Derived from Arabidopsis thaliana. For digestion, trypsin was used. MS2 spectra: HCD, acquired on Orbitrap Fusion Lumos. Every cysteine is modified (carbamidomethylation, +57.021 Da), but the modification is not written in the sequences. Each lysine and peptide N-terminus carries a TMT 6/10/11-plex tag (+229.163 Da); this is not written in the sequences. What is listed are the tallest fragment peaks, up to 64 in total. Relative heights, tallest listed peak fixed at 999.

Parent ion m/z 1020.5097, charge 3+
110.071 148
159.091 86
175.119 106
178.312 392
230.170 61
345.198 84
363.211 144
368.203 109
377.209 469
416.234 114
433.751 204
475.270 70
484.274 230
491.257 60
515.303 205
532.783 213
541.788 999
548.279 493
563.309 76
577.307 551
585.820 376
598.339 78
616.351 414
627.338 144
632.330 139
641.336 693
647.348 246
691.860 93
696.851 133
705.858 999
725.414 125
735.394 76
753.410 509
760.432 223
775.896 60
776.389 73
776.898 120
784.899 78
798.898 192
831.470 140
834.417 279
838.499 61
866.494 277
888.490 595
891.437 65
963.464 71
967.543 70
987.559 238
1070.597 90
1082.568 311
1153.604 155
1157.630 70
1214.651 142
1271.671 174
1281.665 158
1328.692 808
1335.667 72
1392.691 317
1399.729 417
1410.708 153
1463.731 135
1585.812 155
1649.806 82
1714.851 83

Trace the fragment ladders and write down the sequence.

Precursor m/z = 1020.5097, charge = 3+, neutral mass = 3058.507 Da.

y series, read from the C-terminus, beginning at water plus a proton (19.018):
y1 175.119: +156.101 = R
y 491.257: +316.138 = a gap that fits C(+57.02) + R (order open)
y 548.279: +57.022 = G
y 647.348: +99.069 = V
y 760.432: +113.084 = L/I
y 831.470: +71.038 = A
y 888.490: +57.020 = G
y 987.559: +99.069 = V
y 1335.667: +348.108 = an unresolved gap
y 1392.691: +57.024 = G
y 1463.731: +71.040 = A
y 1649.806: +186.075 = W
Between the last y ion and the whole peptide (MH+): 1409.71 = an unresolved gap

Starting from a proton (1.007), the b series reads from the N-terminus:
b1 345.198: +344.191 = D with the terminal +229.16
b2 416.234: +71.036 = A
b3 515.303: +99.069 = V
b4 616.351: +101.048 = T
b5 753.410: +137.059 = H
b6 866.494: +113.084 = L/I
b7 967.543: +101.049 = T
b8 1082.568: +115.025 = D
b9 1153.604: +71.036 = A
b10 1281.665: +128.061 = Q
b11 1410.708: +129.043 = E

From these steps alone: DAVTHLTDAQEWAG[348.108]VGALVG[316.138]R. I and L are not distinguished.

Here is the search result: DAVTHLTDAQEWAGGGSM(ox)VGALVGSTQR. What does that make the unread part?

GGSM(ox) accounts for the 348.108 gap (calc. 348.110).
STQ accounts for the 316.138 gap (calc. 316.138).
Its calculated mass is 3058.498 Da, and the precursor gives 3058.507.

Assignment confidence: 99%
Labelled peaks: 110.071 Imm-H; 159.091 Imm-W; 175.119 y1; 230.170 whole tag; 345.198 b1; 368.203 b5-H2O 2+; 377.209 b5 2+; 416.234 b2; 433.751 b6 2+; 475.270 b7-H2O 2+; 484.274 b7 2+; 491.257 y4; 515.303 b3; 532.783 b8-H2O 2+; 541.788 b8 2+; 548.279 y5; 577.307 b9 2+; 598.339 b4-H2O; 616.351 b4; 632.330 b10-H2O 2+; 641.336 b10 2+; 647.348 y6; 696.851 y15 2+; 705.858 b11 2+; 725.414 a5; 735.394 b5-H2O; 753.410 b5; 760.432 y7; 798.898 b12 2+; 831.470 y8; 834.417 b13 2+; 838.499 a6; 866.494 b6; 888.490 y9; 891.437 b15 2+; 963.464 b17 2+; 967.543 b7; 987.559 y10; 1070.597 y11-CH4SO; 1082.568 b8; 1153.604 b9; 1157.630 y12-CH4SO; 1214.651 y13-CH4SO; 1271.671 y14-CH4SO; 1281.665 b10; 1328.692 y15-CH4SO; 1335.667 y14; 1392.691 y15; 1399.729 y16-CH4SO; 1410.708 b11; 1463.731 y16; 1585.812 y17-CH4SO; 1649.806 y17; 1714.851 y18-CH4SO